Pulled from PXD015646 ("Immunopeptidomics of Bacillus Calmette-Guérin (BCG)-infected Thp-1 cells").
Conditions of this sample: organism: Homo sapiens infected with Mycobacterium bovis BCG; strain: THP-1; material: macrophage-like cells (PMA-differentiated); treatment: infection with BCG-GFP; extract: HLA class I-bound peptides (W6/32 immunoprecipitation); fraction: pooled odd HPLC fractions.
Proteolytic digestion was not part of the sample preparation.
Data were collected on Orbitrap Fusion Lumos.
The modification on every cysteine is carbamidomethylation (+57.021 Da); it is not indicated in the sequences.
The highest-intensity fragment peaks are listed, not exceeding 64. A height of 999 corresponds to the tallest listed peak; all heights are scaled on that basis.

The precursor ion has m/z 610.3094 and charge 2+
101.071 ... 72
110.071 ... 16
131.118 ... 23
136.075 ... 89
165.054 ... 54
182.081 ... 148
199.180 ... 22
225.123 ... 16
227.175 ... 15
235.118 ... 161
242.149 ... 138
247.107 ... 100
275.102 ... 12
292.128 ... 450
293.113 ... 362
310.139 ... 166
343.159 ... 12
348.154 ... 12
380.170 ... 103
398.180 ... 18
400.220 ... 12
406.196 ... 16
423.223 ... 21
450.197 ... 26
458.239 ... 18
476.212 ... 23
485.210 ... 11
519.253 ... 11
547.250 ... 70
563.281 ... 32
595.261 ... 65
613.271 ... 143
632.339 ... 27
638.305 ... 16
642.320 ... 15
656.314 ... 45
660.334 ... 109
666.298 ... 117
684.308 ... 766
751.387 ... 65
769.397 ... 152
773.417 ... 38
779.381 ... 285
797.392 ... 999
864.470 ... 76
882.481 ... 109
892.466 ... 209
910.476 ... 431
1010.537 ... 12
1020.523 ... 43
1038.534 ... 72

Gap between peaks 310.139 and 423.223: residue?
The residue mass of leucine or isoleucine (L/I) is 113.084, which matches the gap of 113.084.

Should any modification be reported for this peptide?
No, there is none to report.

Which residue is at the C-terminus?
Tyrosine, symbol Y.

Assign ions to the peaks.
{"182.081": "y1", "310.139": "y2", "423.223": "y3", "235.118": "b2", "398.180": "b3", "485.210": "b4", "613.271": "b5", "684.308": "b6", "797.392": "b7", "910.476": "b8", "1038.534": "b9", "292.128": "y2-H2O", "293.113": "y2-NH3", "406.196": "y3-NH3", "380.170": "b3-H2O", "595.261": "b5-H2O", "666.298": "b6-H2O", "779.381": "b7-H2O", "892.466": "b8-H2O", "1020.523": "b9-H2O", "656.314": "a6", "769.397": "a7", "882.481": "a8", "1010.537": "a9", "199.180": "int. LI-CO", "227.175": "int. LI", "242.149": "int. IQ", "348.154": "int. PYS", "400.220": "int. SQAL", "450.197": "int. YSQA", "476.212": "int. PYSQ", "547.250": "int. PYSQA", "660.334": "int. PYSQAL", "101.071": "immonium Q", "110.071": "immonium H", "136.075": "immonium Y"}

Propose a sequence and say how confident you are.
HPYSQALIQY
Estimated probability: 0.99

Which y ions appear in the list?
y1, y2 and y3.